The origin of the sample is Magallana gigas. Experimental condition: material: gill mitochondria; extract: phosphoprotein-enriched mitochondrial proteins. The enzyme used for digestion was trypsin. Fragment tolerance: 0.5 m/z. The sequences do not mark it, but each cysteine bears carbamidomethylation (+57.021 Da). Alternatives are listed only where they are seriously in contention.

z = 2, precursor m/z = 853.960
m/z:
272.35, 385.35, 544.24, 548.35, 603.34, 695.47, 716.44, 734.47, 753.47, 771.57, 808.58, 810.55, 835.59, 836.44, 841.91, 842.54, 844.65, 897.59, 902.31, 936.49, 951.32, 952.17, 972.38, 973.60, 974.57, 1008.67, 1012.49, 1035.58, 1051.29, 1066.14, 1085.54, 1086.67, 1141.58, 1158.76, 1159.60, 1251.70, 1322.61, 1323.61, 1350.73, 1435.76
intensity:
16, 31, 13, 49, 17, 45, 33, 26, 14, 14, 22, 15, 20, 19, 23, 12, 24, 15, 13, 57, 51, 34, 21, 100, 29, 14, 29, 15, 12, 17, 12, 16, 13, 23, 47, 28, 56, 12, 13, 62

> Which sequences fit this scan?
DQIVDTVQLFYIPR
Posterior probability: 0.99
Other possibilities: none close

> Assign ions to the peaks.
[(272.35, "y2"), (385.35, "y3"), (548.35, "y4"), (695.47, "y5"), (808.58, "y6"), (936.49, "y7"), (1035.58, "y8"), (1251.70, "y10"), (1350.73, "y11"), (771.57, "b7"), (1012.49, "b9"), (1159.60, "b10"), (1322.61, "b11"), (1435.76, "b12"), (753.47, "b7-H2O"), (1141.58, "b10-H2O"), (1323.61, "b11 iso1")]

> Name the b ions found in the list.
b7, b9, b10, b11 and b12.

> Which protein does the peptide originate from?
PAN2-PAN3 deadenylation complex catalytic subunit PAN2 (PAN2, K1PF10), residues 1257 to 1270 (shared; other genes: 1).

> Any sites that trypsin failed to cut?
It has none.

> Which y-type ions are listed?
y2, y3, y4, y5, y6, y7, y8, y10 and y11.